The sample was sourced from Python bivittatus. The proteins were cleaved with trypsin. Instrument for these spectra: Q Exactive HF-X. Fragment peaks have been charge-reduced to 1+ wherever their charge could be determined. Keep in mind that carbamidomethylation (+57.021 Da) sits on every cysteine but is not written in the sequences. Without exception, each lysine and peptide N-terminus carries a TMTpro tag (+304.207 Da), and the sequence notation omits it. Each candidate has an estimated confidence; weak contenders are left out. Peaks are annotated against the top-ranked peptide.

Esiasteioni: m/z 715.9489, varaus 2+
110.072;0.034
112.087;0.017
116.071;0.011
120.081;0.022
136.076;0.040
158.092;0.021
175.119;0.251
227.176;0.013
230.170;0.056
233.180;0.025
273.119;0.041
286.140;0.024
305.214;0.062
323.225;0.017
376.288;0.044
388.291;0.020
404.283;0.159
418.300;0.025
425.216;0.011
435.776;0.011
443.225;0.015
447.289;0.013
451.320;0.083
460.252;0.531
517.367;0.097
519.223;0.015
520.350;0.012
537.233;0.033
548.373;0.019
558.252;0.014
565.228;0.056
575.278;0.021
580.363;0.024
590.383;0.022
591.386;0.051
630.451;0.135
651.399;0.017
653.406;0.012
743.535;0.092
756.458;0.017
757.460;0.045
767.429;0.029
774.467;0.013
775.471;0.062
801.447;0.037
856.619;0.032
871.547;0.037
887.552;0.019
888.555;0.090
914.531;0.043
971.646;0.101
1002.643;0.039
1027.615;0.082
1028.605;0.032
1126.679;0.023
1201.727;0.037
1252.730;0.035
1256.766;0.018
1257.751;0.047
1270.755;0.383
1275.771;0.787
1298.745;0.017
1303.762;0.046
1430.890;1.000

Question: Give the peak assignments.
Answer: [(175.119, "y1+"), (460.252, "y4+"), (575.278, "y5+"), (801.447, "y7+"), (914.531, "y8+"), (1027.615, "y9+"), (404.283, "b1+"), (517.367, "b2+"), (630.451, "b3+"), (743.535, "b4+"), (856.619, "b5+"), (971.646, "b6+"), (158.092, "y1-NH3+"), (273.119, "y2-NH3+"), (443.225, "y4-NH3+"), (558.252, "y5-NH3+"), (376.288, "a1+"), (1430.890, "parent+"), (286.140, "int(LN(deam)G)"), (112.087, "imm. R-NH3"), (305.214, "tag ion"), (1028.605, "y9+ M+1")]

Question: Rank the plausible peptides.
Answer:
1. VLIILN(deam)GLDR (confidence 99%)

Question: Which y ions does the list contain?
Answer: y1, y4, y5, y7, y8 and y9.